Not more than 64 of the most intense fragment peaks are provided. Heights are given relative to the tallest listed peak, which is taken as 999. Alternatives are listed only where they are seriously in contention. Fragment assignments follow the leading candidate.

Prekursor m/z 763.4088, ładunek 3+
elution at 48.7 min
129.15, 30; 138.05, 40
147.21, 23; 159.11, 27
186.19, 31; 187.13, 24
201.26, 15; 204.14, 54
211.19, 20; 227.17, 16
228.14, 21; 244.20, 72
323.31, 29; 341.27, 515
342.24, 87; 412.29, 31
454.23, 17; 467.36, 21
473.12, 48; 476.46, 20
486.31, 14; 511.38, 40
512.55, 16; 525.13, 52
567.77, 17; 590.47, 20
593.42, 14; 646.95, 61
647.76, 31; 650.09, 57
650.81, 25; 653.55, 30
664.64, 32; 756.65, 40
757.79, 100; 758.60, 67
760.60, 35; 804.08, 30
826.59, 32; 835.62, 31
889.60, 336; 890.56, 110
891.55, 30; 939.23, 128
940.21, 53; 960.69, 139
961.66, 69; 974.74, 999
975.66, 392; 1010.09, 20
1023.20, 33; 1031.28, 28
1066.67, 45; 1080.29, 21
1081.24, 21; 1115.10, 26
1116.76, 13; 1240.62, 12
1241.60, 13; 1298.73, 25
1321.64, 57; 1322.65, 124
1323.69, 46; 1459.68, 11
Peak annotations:
* 147.21 = y1+
* 244.20 = y2+
* 323.31 = y3-H2O+
* 341.27 = y3+
* 412.29 = y4+
* 467.36 = b8++
* 511.38 = y5+
* 512.55 = y5+ isotope
* 590.47 = b10++
* 646.95 = b11++
* 756.65 = y14++
* 757.79 = parent-H2O+++
* 889.60 = b16++
* 939.23 = b17++
* 974.74 = b18++
* 1010.09 = y19++
* 1023.20 = b19++
* 1066.67 = y20++
* 1240.62 = y12+
Match: RIIAPPERDMLPSEGDVAPPK
Assignment confidence: 99%
Not ruled out: none close
Mods: none
Formula: C100H166N28O31S
Theoretical neutral mass: 2287.1995 Da
Bonds covered: 12 of 20
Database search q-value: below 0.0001
Source protein: Capping protein inhibiting regulator of actin like (Cracdl, E9Q3M9)
Position in protein: 476-496
Taxon: Mus musculus
Measured neutral mass: 2287.205 Da
Order not fixed by the main ion series: I3-E7, P12-D16

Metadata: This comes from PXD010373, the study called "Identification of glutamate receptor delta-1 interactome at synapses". Source species: Mus musculus. Recorded for this sample: strain: Swiss; material: brain synaptic membrane fraction; time: postnatal day 15; extract: immunoprecipitation, on-bead tryptic digest. Digest: trypsin. The fragmentation method was HCD, and the measurements were made on Orbitrap Fusion Lumos. Fragment m/z values are accurate only to about 0.5.